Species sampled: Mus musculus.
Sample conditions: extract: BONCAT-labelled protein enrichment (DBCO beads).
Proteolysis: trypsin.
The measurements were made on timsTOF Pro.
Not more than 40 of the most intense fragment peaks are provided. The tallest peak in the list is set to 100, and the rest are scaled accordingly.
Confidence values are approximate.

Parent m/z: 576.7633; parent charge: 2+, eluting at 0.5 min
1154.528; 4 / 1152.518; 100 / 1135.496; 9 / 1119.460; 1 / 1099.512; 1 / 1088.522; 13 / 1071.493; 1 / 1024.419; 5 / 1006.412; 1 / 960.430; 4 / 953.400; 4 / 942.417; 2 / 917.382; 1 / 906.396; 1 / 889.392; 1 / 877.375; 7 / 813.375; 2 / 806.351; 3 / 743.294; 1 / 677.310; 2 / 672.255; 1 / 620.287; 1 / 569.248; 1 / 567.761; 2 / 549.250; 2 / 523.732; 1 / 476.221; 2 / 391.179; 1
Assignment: KAM[+15.9949]EGAGTDEK
Est. probability: 0.99
Modified residues: oxidation on M3
Theoretical neutral mass: 1151.5129 Da
Mass error: -0.7 ppm
Intensity explained: 79%
Neutral mass: 1151.512 Da
Identified fragments: [(391.179, "y3"), (549.250, "y5"), (620.287, "y6"), (677.310, "y7"), (806.351, "y8"), (953.400, "y9"), (1024.419, "y10"), (476.221, "b4"), (877.375, "b9"), (1006.412, "b10"), (889.392, "y9-CH4SO"), (960.430, "y10-CH4SO"), (813.375, "b9-CH4SO"), (942.417, "b10-CH4SO"), (567.761, "precursor-H2O++"), (1152.518, "precursor")]